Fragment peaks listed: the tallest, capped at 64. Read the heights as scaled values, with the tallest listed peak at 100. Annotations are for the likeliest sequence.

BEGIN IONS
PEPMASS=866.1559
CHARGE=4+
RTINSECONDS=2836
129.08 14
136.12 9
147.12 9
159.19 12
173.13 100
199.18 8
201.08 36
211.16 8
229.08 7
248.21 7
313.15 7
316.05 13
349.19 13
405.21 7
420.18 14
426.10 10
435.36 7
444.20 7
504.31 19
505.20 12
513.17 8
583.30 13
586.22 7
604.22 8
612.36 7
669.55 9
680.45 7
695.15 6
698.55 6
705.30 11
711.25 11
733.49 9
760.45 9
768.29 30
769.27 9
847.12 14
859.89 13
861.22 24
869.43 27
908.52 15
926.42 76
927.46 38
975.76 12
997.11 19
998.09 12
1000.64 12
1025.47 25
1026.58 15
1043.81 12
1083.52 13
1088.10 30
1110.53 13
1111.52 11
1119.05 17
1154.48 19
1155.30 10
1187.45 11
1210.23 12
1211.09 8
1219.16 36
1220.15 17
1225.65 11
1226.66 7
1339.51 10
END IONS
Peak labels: y1 +K (147.12); y2 +T (248.21); y3 +T (349.19); y4 +A (420.18); y5 +Y (583.30); y6 +Q (711.25); y7 +G (768.29); y8 +T (869.43); y8²⁺ (435.36); y9 +G (926.42); y10 +V (1025.47); y11 +E (1154.48); y12 +A (1225.65); y31³⁺ (1088.10); b2 +SL (201.08); b3 +D (316.05); b5 +GA (444.20); b13 (1339.51); b20²⁺ (1083.52); b23²⁺ +AAE (1219.16); y1-H2O (129.08); b7-H2O (612.36); b23-H2O²⁺ (1210.23); a2 (173.13); b6-H2O or y10²⁺ (513.17); imm(Y) (136.12); y7 iso1 (769.27); y9 iso1 (927.46); y10 iso1 (1026.58); y11 iso1 (1155.30); y12 iso1 (1226.66)
Proposed sequence: SLDGASVSENHEIYM[+15.9949]KDSVSAAEVGTGQYATTK, probability 99%
Modifications: oxidation on M15
Theoretical neutral mass: 3460.5940 Da
Precursor error: +0.1 ppm
Matched intensity: 63%
Residues the ladder does not order: S1-L2, G4-A5, S6-I13, Y14-S20

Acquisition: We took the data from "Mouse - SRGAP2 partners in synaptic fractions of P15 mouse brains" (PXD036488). The sample originates from Mus musculus. The sample: strain: Swiss; material: brain synaptic membrane fraction; time: postnatal day 15; extract: co-immunoprecipitation, on-bead tryptic digest. The sample was digested using trypsin. Tandem mass spectra were obtained on Orbitrap Fusion by means of HCD fragmentation. Fragment m/z values are accurate only to about 0.5.